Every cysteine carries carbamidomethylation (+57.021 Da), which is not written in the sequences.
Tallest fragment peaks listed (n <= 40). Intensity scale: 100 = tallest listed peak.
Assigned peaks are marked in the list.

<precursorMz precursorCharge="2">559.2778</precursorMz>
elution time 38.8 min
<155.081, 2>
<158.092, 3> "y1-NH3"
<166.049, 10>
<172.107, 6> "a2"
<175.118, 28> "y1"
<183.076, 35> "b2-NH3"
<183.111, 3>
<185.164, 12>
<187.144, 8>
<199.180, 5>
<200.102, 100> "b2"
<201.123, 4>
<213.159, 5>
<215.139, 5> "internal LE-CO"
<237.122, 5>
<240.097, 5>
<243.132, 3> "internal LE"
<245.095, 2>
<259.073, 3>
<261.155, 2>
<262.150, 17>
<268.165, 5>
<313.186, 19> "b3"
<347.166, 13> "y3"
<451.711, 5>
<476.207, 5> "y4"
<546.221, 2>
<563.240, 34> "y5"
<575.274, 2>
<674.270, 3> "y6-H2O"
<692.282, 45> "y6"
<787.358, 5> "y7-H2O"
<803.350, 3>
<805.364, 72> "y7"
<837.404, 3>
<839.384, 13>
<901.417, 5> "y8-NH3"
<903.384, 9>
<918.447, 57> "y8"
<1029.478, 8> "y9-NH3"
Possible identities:
1. AQILESEGDR, probability 0.99
Modified residues: none | Monoisotopic mass: 1116.5411 Da | Share of listed intensity explained: 78% | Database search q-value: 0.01 | Residues whose order the peaks leave open: A1-Q2, G8-D9

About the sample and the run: Peptides were generated by digestion with trypsin. MS instrument: Q Exactive | fragmentation: HCD.